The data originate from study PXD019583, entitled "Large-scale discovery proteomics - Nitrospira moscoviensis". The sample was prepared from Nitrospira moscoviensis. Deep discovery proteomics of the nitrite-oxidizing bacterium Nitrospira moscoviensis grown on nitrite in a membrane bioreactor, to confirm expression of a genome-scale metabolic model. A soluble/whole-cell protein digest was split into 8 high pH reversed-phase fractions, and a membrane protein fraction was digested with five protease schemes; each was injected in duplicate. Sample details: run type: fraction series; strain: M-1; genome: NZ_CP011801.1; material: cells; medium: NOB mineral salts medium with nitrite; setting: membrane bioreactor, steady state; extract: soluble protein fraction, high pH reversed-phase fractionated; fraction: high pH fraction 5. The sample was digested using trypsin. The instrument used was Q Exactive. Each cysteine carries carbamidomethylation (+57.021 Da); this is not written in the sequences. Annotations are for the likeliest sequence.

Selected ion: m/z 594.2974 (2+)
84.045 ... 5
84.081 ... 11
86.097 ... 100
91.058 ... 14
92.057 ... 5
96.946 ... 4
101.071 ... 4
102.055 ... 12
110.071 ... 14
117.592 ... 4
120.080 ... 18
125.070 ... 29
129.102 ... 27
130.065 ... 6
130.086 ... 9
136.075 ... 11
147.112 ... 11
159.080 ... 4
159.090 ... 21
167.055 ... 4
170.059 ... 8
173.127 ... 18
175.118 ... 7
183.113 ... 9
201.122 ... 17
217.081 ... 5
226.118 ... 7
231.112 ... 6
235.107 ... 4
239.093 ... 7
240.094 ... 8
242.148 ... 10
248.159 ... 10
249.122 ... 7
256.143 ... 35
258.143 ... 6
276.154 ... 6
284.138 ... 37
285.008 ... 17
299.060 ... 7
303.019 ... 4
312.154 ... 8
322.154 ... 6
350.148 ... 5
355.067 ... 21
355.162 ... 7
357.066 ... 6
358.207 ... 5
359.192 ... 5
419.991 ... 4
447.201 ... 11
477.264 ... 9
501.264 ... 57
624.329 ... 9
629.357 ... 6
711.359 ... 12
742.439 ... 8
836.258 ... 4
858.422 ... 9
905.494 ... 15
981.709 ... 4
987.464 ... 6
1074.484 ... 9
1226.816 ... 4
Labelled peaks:
m/z 147.112: y1
m/z 248.159: y2
m/z 477.264: y4
m/z 624.329: y5
m/z 711.359: y6
m/z 858.422: y7
m/z 987.464: y8
m/z 1074.484: y9
m/z 201.122: b2
m/z 129.102: y1-H2O
m/z 130.086: y1-NH3
m/z 358.207: y3-H2O
m/z 359.192: y3-NH3
m/z 183.113: b2-H2O
m/z 312.154: b3-H2O
m/z 173.127: a2
m/z 84.045: imm E-H2O
m/z 84.081: imm K-NH3
m/z 86.097: imm L/I
m/z 101.071: imm Q
m/z 102.055: imm E
m/z 120.080: imm F
Putative peptide: ISEFSFTQTK (almost certain)
Molecular formula: C54H82N12O18; Mass error: -5.7 ppm; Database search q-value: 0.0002; Source protein: LPS export ABC transporter periplasmic protein LptC (NITMOv2_1235, A0A0K2G9N4); Species: Nitrospira moscoviensis